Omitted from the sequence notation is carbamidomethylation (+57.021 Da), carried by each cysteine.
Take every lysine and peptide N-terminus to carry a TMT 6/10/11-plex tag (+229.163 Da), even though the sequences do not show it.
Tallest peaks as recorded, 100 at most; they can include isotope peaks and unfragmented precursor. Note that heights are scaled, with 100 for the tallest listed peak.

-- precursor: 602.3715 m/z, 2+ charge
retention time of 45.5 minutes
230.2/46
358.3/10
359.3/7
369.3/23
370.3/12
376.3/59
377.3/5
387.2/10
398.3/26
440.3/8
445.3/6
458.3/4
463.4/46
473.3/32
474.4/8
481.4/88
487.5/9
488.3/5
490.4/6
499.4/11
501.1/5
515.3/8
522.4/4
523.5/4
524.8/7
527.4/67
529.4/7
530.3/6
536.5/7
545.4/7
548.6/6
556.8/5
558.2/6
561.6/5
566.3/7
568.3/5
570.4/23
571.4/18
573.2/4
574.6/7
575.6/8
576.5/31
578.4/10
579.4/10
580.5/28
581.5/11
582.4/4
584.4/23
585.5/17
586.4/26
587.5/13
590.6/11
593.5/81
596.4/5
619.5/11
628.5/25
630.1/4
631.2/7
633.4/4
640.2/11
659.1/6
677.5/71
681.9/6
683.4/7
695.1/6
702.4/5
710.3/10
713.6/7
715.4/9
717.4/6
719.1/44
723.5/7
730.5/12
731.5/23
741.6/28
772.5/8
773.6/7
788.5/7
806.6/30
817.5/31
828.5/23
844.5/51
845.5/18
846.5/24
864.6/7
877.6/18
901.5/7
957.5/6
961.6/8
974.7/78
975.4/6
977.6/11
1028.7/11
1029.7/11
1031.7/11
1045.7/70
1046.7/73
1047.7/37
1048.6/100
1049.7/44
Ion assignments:
376.3  y1 +K
463.4  y2 +S
576.5  y3 +L
677.5  y4 +T
806.6  y5 +E
877.6  y6 +A
398.3  b2 +PA
527.4  b3 +E
628.5  b4 +T
741.6  b5 +L
828.5  b6 +S
358.3  y1-H2O
445.3  y2-H2O
788.5  y5-H2O
723.5  b5-H2O
499.4  a3
593.5  precursor-H2O++
377.3  y1 13C
Matches:
  PAETLSK (very strong, 99%)
Modifications: only the fixed ones | Monoisotopic mass: 1202.7276 Da | Precursor error: +0.7 ppm | Explained intensity: 29% | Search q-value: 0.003 | Precursor neutral mass: 1202.728 Da

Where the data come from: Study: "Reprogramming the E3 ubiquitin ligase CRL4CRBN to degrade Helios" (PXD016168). The analysed material came from Homo sapiens. Sample conditions: run type: fraction series; strain: Jurkat; material: cells; health: T-cell acute lymphoblastic leukemia cell line; time: 4 hours; tmt channels: vehicle (DMSO) x3, ALV1 1 µM, ALV2 1 µM; fraction: 20. The proteins were cleaved with trypsin. Fragment spectra were generated by CID and measured on Orbitrap Fusion Lumos. MS2 resolution: low (0.5 m/z tolerance).